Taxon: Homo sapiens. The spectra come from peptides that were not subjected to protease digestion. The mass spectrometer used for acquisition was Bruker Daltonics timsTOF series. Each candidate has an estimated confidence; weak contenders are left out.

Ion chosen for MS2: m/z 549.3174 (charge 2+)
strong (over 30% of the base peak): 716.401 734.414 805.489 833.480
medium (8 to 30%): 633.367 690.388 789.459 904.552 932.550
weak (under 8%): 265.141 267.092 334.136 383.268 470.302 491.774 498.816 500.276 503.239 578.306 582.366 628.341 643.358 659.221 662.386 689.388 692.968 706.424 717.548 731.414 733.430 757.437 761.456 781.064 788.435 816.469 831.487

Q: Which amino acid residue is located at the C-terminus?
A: F (phenylalanine).

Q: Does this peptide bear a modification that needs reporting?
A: The answer is no.

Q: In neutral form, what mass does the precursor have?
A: In daltons, 1096.620, from (m/z − 1.00728) × 2.

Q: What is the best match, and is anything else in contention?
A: RIISYTVVF (very high, 99%)

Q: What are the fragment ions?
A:
* 383.268 = b3
* 470.302 = b4
* 633.367 = b5
* 706.424 = a6
* 716.401 = b6-H2O
* 734.414 = b6
* 805.489 = a7
* 833.480 = b7
* 904.552 = a8
* 932.550 = b8